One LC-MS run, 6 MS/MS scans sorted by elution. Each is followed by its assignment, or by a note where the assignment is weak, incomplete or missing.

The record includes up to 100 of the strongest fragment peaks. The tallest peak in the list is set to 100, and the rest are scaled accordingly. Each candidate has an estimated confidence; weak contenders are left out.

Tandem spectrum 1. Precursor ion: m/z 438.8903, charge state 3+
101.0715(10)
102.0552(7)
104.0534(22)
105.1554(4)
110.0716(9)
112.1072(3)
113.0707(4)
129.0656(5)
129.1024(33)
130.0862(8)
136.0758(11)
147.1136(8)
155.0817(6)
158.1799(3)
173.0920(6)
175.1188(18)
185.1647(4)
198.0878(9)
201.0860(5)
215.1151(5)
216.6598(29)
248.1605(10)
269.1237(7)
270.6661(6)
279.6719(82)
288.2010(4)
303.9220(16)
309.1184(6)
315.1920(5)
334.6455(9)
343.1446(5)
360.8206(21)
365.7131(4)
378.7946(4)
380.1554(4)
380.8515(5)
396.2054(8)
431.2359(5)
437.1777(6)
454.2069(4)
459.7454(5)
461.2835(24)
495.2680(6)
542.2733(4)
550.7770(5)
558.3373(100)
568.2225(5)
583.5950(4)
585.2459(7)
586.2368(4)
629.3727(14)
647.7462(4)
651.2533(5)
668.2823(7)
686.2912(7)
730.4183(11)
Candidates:
1) GAS[Dehydrated]QAGMTAPGTKR (confidence 85%)
PTMs: dehydration on S3; Molecular formula: C53H91N19O18S; Protein's organism: Mus musculus; Measured neutral mass: 1313.649 Da
Interpreted peaks:
175.1188 → y1
461.2835 → y4
558.3373 → y5
279.6719 → y5 2+
629.3727 → y6
315.1920 → y6 2+
730.4183 → y7
365.7131 → y7 2+
431.2359 → y8 2+
459.7454 → y9 2+
495.2680 → y10 2+
396.2054 → y12 3+
129.0656 → b2
198.0878 → b3
454.2069 → b6
585.2459 → b7
686.2912 → b8
270.6661 → y5-H2O 2+
550.7770 → y11-NH3 2+
309.1184 → b4-NH3
380.1554 → b5-NH3
437.1777 → b6-NH3
568.2225 → b7-NH3
668.2823 → b8-H2O
101.0715 → a2
155.0817 → internal PG
173.0920 → internal TA
269.1237 → internal AS[Dehydrated]Q
104.0534 → M immonium

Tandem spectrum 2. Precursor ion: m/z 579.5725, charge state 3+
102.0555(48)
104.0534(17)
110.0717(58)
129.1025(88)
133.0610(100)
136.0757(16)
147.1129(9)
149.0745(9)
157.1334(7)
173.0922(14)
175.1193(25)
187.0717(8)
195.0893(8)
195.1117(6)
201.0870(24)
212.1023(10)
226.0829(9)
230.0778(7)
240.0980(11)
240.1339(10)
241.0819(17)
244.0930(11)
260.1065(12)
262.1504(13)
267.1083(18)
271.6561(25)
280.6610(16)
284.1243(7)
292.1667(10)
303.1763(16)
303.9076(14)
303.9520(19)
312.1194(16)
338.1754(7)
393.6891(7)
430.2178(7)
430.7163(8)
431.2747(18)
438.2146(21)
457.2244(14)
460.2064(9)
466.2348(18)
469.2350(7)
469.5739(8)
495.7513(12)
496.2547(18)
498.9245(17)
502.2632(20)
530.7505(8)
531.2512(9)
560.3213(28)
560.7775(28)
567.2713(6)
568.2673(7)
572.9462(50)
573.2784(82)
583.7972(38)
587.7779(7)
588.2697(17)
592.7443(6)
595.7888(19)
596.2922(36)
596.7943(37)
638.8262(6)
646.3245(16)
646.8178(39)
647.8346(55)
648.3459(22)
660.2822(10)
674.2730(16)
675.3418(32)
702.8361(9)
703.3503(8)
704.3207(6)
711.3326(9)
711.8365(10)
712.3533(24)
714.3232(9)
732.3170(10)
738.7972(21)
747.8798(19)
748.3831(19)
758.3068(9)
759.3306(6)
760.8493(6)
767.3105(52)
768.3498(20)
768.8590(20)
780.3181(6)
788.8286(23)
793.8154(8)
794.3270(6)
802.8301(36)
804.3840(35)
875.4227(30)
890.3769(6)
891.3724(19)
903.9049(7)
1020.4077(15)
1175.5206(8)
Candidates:
1) HGEETEEERSYEGAN (confidence 65%)
Measured neutral mass: 1735.696 Da
Interpreted peaks:
133.0610 → y1
195.0893 → b2
592.7443 → b10 2+
674.2730 → b11 2+
738.7972 → b12 2+
767.3105 → b13 2+
802.8301 → b14 2+
187.0717 → y2-NH3
244.0930 → y3-NH3
758.3068 → b13-H2O 2+
793.8154 → b14-H2O 2+
102.0555 → E immonium
110.0717 → H immonium
136.0757 → Y immonium

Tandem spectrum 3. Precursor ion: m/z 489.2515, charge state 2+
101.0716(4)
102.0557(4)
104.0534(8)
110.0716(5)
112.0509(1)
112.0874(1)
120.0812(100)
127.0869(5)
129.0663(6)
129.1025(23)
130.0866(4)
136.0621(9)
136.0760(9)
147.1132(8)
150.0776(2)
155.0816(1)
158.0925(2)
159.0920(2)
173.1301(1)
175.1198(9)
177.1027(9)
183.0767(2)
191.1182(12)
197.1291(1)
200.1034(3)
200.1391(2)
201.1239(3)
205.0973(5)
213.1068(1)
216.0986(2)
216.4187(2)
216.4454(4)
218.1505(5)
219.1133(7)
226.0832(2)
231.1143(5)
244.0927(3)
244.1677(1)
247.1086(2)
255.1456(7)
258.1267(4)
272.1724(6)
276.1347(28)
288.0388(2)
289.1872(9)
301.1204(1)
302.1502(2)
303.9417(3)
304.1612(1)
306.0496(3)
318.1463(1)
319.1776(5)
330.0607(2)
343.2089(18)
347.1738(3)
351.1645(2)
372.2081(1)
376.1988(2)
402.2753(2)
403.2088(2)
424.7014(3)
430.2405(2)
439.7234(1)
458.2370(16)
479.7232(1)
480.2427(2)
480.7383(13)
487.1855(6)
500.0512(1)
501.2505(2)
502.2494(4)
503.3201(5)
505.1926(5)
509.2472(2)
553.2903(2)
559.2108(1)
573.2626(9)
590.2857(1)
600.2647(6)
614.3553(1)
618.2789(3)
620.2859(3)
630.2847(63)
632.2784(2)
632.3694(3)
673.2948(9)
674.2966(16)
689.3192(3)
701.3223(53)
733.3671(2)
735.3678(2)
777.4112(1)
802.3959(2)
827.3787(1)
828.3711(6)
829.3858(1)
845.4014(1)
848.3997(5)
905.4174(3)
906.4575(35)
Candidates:
1) AQ[Ammonia-loss]YETIAAK (confidence 70%)
Measured neutral mass: 976.488 Da
Interpreted peaks:
147.1132 → y1
218.1505 → y2
289.1872 → y3
402.2753 → y4
503.3201 → y5
632.3694 → y6
906.4575 → y8
183.0767 → b2
689.3192 → b6
129.1025 → y1-H2O
130.0866 → y1-NH3
200.1391 → y2-H2O
201.1239 → y2-NH3
614.3553 → y6-H2O
777.4112 → y7-H2O
559.2108 → b5-NH3
155.0816 → a2
318.1463 → a3
480.2427 → p-H2O 2+
480.7383 → p-NH3 2+
102.0557 → E immonium
136.0760 → Y immonium

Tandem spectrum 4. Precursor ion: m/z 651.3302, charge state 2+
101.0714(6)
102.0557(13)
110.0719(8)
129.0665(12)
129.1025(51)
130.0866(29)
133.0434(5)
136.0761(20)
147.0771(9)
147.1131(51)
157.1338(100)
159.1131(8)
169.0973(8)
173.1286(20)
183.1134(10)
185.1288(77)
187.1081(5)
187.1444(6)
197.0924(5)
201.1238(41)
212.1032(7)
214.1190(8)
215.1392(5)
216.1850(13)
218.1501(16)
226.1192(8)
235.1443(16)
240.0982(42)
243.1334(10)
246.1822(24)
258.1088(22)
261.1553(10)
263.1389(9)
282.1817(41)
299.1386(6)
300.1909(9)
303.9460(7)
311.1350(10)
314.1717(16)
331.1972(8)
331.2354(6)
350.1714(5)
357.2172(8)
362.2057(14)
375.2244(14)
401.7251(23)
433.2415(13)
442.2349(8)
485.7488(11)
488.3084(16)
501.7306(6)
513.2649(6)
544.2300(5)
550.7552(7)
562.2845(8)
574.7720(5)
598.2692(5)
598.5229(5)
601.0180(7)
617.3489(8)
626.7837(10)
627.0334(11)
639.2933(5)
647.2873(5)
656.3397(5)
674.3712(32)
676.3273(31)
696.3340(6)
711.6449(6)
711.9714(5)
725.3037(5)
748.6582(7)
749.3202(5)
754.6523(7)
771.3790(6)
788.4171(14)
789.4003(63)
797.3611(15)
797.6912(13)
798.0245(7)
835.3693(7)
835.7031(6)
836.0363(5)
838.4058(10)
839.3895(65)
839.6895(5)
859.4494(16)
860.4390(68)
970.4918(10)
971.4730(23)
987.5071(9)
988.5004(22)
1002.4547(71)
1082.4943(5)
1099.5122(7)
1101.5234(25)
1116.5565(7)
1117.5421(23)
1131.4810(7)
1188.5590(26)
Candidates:
1) ALEQAN[Deamidated]GELEVK (confidence 98%)
PTMs: deamidation on N6; Molecular formula: C55H92N14O22; Protein's organism: Mus musculus; Measured neutral mass: 1300.646 Da
Interpreted peaks:
147.1131 → y1
246.1822 → y2
375.2244 → y3
488.3084 → y4
617.3489 → y5
674.3712 → y6
789.4003 → y7
860.4390 → y8
988.5004 → y9
1117.5421 → y10
185.1288 → b2
314.1717 → b3
442.2349 → b4
513.2649 → b5
129.1025 → y1-H2O
130.0866 → y1-NH3
357.2172 → y3-H2O
970.4918 → y9-H2O
971.4730 → y9-NH3
485.7488 → y9-H2O 2+
550.7552 → y10-NH3 2+
157.1338 → a2
101.0714 → Q immonium
102.0557 → E immonium

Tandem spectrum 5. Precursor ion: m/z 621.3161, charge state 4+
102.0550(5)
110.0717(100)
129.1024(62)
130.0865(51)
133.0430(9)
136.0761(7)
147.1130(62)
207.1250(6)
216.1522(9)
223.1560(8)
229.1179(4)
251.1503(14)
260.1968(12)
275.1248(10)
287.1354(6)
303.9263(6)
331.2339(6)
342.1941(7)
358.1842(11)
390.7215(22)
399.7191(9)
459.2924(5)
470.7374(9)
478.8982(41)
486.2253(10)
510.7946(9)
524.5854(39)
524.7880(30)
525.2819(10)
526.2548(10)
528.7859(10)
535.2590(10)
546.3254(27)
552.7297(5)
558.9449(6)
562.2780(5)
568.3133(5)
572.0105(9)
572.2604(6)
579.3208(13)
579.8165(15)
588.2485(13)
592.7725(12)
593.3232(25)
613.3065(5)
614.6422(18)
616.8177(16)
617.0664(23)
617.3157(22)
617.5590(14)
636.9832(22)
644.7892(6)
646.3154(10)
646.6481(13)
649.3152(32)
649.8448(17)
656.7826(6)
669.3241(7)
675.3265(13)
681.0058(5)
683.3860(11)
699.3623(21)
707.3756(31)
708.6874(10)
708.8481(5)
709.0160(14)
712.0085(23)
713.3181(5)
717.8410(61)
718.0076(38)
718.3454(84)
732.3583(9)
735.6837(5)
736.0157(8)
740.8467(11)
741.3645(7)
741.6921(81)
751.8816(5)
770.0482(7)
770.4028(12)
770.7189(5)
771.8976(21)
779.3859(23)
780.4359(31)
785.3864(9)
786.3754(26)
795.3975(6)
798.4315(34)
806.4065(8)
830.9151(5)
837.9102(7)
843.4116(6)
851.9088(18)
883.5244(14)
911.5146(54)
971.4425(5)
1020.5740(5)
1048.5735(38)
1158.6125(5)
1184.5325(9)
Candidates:
1) SNRPLMVIHHLDEC[Carbamidomethyl]PHSQALK (confidence 99%)
PTMs: carbamidomethylation on C14; Molecular formula: C106H172N34O31S2; Protein's organism: Mus musculus; Measured neutral mass: 2481.235 Da; Cleavage: one end was not made by the enzyme
Interpreted peaks:
147.1130 → y1
260.1968 → y2
331.2339 → y3
459.2924 → y4
546.3254 → y5
683.3860 → y6
342.1941 → y6 2+
780.4359 → y7
390.7215 → y7 2+
470.7374 → y8 2+
535.2590 → y9 2+
1184.5325 → y10
592.7725 → y10 2+
649.3152 → y11 2+
717.8410 → y12 2+
478.8982 → y12 3+
786.3754 → y13 2+
524.5854 → y13 3+
562.2780 → y14 3+
358.1842 → b3
699.3623 → b6
798.4315 → b7
399.7191 → b7 2+
911.5146 → b8
1048.5735 → b9
524.7880 → b9 2+
593.3232 → b10 2+
707.3756 → b12 2+
771.8976 → b13 2+
851.9088 → b14 2+
646.3154 → b16 3+
675.3265 → b17 3+
718.0076 → b18 3+
741.6921 → b19 3+
779.3859 → b20 3+
129.1024 → y1-H2O
130.0865 → y1-NH3
526.2548 → y9-H2O 2+
883.5244 → a8
1020.5740 → a9
616.8177 → p-H2O 4+
617.0664 → p-NH3 4+
223.1560 → internal IH-CO
229.1179 → internal LD
251.1503 → internal IH
275.1248 → internal HH
287.1354 → internal SQA
102.0550 → E immonium
110.0717 → H immonium
133.0430 → C(cam) immonium
617.3157 → p-NH3 4+ iso1
646.6481 → b16 3+ iso1
718.3454 → b18 3+ iso1

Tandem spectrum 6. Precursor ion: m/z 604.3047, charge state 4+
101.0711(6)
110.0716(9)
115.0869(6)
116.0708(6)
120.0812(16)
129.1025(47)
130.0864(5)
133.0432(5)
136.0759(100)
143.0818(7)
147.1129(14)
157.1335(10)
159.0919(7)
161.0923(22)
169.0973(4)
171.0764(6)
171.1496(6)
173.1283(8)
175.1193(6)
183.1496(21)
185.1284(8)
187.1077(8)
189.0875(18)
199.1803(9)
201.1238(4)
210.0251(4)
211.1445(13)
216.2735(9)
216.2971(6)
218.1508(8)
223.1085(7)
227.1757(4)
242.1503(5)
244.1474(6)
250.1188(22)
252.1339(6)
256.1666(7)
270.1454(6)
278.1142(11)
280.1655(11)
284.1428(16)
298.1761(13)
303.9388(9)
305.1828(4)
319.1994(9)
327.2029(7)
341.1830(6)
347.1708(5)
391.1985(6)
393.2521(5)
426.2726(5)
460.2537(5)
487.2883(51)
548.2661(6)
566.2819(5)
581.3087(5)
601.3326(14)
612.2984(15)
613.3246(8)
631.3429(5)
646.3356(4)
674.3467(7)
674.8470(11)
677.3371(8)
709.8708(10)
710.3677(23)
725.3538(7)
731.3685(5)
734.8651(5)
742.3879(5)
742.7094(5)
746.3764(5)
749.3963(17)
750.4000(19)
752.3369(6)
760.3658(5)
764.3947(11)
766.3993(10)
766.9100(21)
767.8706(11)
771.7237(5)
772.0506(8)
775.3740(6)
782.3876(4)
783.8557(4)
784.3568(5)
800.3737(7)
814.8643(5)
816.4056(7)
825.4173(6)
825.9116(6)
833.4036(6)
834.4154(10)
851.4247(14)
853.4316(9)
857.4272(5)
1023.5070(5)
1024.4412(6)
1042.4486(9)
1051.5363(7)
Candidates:
1) TSEAN[Ammonia-loss]HDSSLKPLSISYNPATAK (confidence 55%)
Measured neutral mass: 2413.190 Da
Interpreted peaks:
147.1129 → y1
218.1508 → y2
319.1994 → y3
487.2883 → y5
244.1474 → y5 2+
601.3326 → y6
764.3947 → y7
851.4247 → y8
1051.5363 → y10
631.3429 → y12 2+
742.7094 → y21 3+
771.7237 → y22 3+
189.0875 → b2
782.3876 → b15 2+
825.9116 → b16 2+
129.1025 → y1-H2O
130.0864 → y1-NH3
201.1238 → y2-NH3
187.1077 → y4-NH3 2+
746.3764 → y7-H2O
171.0764 → b2-H2O
161.0923 → a2
252.1339 → internal PAT-H2O
270.1454 → internal PAT
280.1655 → internal PLS-H2O
298.1761 → internal PLS
341.1830 → internal PATA
426.2726 → internal SLKP
110.0716 → H immonium
136.0759 → Y immonium

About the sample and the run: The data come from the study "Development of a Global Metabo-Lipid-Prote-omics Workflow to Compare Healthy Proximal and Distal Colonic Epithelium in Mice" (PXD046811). This sample is of Mus musculus origin. Conditions of this sample: genotype: wild type; health: healthy. Proteins were proteolysed with trypsin. The spectra come from Q Exactive HF-X, and fragmentation was by HCD.